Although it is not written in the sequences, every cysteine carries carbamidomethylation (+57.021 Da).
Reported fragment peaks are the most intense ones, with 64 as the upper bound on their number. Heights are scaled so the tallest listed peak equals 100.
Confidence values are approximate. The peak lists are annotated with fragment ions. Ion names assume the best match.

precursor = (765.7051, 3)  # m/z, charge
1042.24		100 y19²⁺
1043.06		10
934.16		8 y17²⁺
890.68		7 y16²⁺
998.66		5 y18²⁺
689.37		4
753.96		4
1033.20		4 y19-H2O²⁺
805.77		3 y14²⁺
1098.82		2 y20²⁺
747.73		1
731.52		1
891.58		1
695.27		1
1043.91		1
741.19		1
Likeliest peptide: VISESGIEEVMESDKADDITK
Confidence in the match: probable
Chemical formula: C95H159N23O40S
Calculated monoisotopic mass: 2294.0835 Da
Mass error: +4.3 ppm
Observed mass: 2294.093 Da

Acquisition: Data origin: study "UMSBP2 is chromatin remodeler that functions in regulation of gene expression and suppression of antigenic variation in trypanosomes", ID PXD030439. Derived from Trypanosoma brucei. Sample conditions: material: cell lysate; treatment: affinity pull-down with TbUMSBP2 bait; extract: high-salt eluate, SDS-PAGE gel band, tryptic digest. The protease used was trypsin. These are CID spectra acquired on LTQ Orbitrap. Fragment masses are of low resolution, good to about 0.5 m/z.